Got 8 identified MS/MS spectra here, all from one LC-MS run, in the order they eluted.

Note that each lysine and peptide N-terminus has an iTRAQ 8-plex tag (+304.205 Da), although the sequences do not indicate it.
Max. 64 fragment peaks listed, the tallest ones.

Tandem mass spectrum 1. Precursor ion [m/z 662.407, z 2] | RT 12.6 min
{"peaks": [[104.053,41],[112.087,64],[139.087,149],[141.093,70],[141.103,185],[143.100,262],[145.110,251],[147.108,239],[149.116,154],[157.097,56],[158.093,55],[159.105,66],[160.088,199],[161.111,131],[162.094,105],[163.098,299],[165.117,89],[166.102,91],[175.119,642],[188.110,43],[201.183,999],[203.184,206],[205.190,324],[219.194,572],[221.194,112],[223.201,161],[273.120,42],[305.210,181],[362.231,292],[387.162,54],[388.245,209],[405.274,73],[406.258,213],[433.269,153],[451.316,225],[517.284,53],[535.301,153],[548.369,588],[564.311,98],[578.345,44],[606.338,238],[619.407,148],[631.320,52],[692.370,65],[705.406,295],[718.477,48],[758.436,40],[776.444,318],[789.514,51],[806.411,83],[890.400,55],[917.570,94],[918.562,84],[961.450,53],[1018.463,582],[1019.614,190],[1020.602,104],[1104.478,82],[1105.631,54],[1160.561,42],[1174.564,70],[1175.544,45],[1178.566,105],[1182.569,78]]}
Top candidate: TEAVAPK (confident, 99%)
Modified residues: only the fixed ones
Peak identities: 305.210 = whole tag, 406.258 = b1, 451.316 = y1, 535.301 = b2, 548.369 = y2, 578.345 = a3, 606.338 = b3, 619.407 = y3, 705.406 = b4, 718.477 = y4, 758.436 = b5-H2O, 776.444 = b5, 789.514 = y5, 918.562 = y6
Likely co-fragmented peptide: GAMQNLNDR [z=2] - 175.119 = y1, 433.269 = b2, 564.311 = b3, 692.370 = b4, 806.411 = b5, 961.450 = y8

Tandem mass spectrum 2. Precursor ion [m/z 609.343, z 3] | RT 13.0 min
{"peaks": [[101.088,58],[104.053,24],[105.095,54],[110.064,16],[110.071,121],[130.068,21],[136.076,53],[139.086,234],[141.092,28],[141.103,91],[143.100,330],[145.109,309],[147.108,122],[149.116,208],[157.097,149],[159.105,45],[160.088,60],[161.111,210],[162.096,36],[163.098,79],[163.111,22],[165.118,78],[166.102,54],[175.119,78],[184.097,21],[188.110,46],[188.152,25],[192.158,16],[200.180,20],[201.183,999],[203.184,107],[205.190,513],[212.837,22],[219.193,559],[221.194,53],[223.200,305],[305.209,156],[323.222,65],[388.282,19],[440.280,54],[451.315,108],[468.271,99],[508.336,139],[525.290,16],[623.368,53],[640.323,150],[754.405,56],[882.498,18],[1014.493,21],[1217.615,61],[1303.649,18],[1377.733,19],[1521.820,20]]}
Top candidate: YGDKMDGK (fairly confident, 90%)
Modified residues: only the fixed ones
Peak identities: 104.053 = imm. M, 136.076 = imm. Y, 305.209 = whole tag, 440.280 = a1, 451.315 = y1, 468.271 = b1, 508.336 = y2, 525.290 = b2, 623.368 = y3, 640.323 = b3, 754.405 = y4

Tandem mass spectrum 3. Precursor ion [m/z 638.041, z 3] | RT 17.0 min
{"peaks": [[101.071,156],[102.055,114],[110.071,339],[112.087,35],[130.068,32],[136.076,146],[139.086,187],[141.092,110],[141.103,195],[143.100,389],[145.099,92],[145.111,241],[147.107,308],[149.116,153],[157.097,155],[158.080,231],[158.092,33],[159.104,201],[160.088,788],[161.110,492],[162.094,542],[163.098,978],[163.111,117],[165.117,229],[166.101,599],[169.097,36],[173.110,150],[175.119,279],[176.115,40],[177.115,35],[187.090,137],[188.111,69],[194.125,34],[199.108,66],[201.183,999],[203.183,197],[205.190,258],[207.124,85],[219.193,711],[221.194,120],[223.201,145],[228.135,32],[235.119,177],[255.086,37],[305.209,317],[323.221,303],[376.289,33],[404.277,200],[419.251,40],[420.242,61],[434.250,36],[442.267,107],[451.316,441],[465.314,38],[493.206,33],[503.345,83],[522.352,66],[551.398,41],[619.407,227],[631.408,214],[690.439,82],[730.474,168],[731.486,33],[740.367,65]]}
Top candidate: VVQVPHEEAPAK (fairly confident, 90%)
Modified residues: only the fixed ones
Peak identities: 101.071 = imm. Q, 102.055 = imm. E, 110.071 = imm. H, 305.209 = whole tag, 376.289 = a1, 404.277 = b1, 451.316 = y1, 503.345 = b2, 522.352 = y2, 619.407 = y3, 631.408 = b3, 690.439 = y4, 730.474 = b4

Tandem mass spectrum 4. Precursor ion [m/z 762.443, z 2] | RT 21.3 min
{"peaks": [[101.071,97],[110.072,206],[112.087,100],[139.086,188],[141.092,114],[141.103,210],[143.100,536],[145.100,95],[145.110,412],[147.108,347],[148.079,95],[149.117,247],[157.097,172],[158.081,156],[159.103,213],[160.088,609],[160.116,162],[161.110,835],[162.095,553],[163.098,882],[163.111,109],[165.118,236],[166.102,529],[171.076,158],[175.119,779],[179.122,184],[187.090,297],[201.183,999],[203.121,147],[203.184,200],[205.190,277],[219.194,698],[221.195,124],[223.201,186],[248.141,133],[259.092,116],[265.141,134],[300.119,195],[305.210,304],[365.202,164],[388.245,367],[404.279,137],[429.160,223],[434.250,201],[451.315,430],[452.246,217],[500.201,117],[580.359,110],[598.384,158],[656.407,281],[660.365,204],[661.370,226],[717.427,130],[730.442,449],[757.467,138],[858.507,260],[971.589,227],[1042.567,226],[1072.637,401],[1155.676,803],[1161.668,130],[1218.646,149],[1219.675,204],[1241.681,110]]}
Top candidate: M[Oxidation]TLTTPTIVAR (fairly confident, 90%)
Modified residues: oxidation on M1
Peak identities: 112.087 = imm. R-NH3, 175.119 = y1, 452.246 = b1, 656.407 = y6, 730.442 = prec-CH4SO^2, 757.467 = y7, 858.507 = y8, 971.589 = y9, 1072.637 = y10

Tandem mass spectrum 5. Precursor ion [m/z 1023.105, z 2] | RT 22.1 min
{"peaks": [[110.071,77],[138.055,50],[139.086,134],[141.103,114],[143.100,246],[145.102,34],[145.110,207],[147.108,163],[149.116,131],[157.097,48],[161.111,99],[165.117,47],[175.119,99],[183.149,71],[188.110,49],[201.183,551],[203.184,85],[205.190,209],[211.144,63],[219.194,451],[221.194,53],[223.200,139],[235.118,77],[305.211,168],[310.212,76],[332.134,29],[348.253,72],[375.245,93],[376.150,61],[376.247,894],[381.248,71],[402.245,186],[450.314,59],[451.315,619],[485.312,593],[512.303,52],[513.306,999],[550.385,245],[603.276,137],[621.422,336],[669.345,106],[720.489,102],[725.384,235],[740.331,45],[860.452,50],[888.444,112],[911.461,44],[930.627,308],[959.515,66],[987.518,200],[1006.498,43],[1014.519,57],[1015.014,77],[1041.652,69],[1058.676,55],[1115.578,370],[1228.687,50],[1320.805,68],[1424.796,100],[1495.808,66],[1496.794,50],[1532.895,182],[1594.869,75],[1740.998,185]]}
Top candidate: AHPDYVQPLVAVK (confident, 99%)
Modified residues: only the fixed ones
Peak identities: 110.071 = imm. H, 183.149 = internal-PL-CO, 211.144 = internal-PL, 235.118 = internal-HP, 305.211 = whole tag, 310.212 = internal-PLV, 348.253 = a1, 376.150 = internal-PDY, 376.247 = b1, 381.248 = internal-PLVA, 451.315 = y1, 485.312 = a2, 513.306 = b2, 550.385 = y2, 603.276 = internal-PDYVQ, 621.422 = y3, 720.489 = y4, 725.384 = b4, 860.452 = a5, 888.444 = b5, 930.627 = y6, 959.515 = a6, 987.518 = b6, 1041.652 = y7-NH3, 1058.676 = y7, 1115.578 = b7, 1320.805 = y9, 1424.796 = b10, 1495.808 = b11, 1532.895 = y11, 1594.869 = b12

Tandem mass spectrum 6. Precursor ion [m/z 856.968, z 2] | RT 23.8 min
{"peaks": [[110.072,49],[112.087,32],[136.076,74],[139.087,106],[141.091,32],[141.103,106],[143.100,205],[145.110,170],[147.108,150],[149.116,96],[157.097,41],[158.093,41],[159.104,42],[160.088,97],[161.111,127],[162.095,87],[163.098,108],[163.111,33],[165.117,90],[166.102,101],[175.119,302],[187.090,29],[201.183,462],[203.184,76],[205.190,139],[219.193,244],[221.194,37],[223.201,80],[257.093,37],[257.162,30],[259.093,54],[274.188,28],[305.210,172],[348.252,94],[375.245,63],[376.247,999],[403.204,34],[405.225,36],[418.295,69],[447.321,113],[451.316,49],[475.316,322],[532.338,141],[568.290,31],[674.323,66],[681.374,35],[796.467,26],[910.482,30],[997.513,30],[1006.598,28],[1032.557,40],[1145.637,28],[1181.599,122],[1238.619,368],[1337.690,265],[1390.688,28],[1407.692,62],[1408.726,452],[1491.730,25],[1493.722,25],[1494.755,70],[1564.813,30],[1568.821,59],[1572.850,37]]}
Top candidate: AVGPSSTQLYMVR (confident, 99%)
Modified residues: only the fixed ones
Peak identities: 112.087 = imm. R-NH3, 136.076 = imm. Y, 157.097 = internal-VG, 158.093 = y1-NH3, 175.119 = y1, 257.162 = y2-NH3, 274.188 = y2, 305.210 = whole tag, 348.252 = a1, 376.247 = b1, 405.225 = y3, 447.321 = a2, 475.316 = b2, 532.338 = b3, 568.290 = y4, 681.374 = y5, 910.482 = y7, 997.513 = y8, 1032.557 = b8, 1145.637 = b9, 1181.599 = y10, 1238.619 = y11, 1337.690 = y12

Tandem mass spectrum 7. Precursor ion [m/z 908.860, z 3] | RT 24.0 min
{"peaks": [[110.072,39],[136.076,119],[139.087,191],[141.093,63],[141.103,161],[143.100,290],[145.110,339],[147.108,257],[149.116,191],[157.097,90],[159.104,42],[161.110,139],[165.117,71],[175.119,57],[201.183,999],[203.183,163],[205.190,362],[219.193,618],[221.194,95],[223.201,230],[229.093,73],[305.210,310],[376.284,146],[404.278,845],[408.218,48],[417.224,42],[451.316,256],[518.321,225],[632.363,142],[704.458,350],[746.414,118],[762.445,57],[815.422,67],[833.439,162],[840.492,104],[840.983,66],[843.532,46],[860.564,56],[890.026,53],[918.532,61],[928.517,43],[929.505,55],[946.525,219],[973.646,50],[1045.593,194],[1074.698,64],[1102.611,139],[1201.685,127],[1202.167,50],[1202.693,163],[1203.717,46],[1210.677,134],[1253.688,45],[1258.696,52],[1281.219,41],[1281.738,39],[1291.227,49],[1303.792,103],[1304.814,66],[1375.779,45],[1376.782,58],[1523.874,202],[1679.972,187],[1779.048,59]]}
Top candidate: VNNNSLVGVGYTQTLRPGVK (confident, 99%)
Modified residues: only the fixed ones
Peak identities: 136.076 = imm. Y, 157.097 = internal-VG, 229.093 = internal-NN, 305.210 = whole tag, 376.284 = a1, 404.278 = b1, 451.316 = y1, 518.321 = b2, 632.363 = b3, 704.458 = y4, 746.414 = b4, 762.445 = y11^2, 815.422 = b5-H2O, 833.439 = b5, 840.492 = y13^2, 843.532 = y5-NH3, 860.564 = y5, 890.026 = y14^2, 918.532 = a6, 928.517 = b6-H2O, 929.505 = b6-NH3, 946.525 = b6, 973.646 = y6, 1045.593 = b7, 1074.698 = y7, 1102.611 = b8, 1201.685 = b9, 1202.693 = b9 M+1, 1258.696 = b10, 1303.792 = y9, 1523.874 = y11, 1679.972 = y13, 1779.048 = y14

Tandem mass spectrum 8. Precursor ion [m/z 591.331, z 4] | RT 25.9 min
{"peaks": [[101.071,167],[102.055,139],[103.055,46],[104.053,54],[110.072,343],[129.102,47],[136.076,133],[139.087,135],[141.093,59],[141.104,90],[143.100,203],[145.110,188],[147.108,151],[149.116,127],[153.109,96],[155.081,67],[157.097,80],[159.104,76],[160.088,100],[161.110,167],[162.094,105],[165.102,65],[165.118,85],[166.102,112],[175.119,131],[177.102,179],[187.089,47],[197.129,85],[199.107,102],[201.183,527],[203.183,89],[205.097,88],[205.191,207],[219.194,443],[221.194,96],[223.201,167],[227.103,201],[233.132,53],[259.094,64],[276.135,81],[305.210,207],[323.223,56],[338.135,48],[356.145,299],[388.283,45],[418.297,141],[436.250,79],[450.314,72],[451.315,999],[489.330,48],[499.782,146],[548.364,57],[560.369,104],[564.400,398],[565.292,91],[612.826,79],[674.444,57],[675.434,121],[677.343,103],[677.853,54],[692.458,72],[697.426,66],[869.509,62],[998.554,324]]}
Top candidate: LAAHTAEPEEIGFQIK (fairly confident, 90%)
Modified residues: only the fixed ones
Peak identities: 101.071 = imm. Q, 102.055 = imm. E, 110.072 = imm. H, 305.210 = whole tag, 338.135 = internal-EPE-H2O, 356.145 = internal-EPE, 418.297 = b1, 451.315 = y1, 489.330 = b2, 499.782 = b7^2, 560.369 = b3, 564.400 = y2, 612.826 = b9^2, 674.444 = y3-H2O, 675.434 = y3-NH3, 677.343 = b10^2, 692.458 = y3, 697.426 = b4, 869.509 = b6, 998.554 = b7

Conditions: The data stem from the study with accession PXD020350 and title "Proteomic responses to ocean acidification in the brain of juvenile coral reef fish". Material from Acanthochromis polyacanthus was analysed. Sample conditions: material: whole brain; time: juvenile, 5 weeks old; extract: protein, tryptic peptides, SCX fractionated; mixed channels: control and elevated CO2 (short-term, long-term, inter-generational) for sensitive and tolerant parental phenotypes. Proteins were digested with trypsin. Data were collected on Q Exactive HF.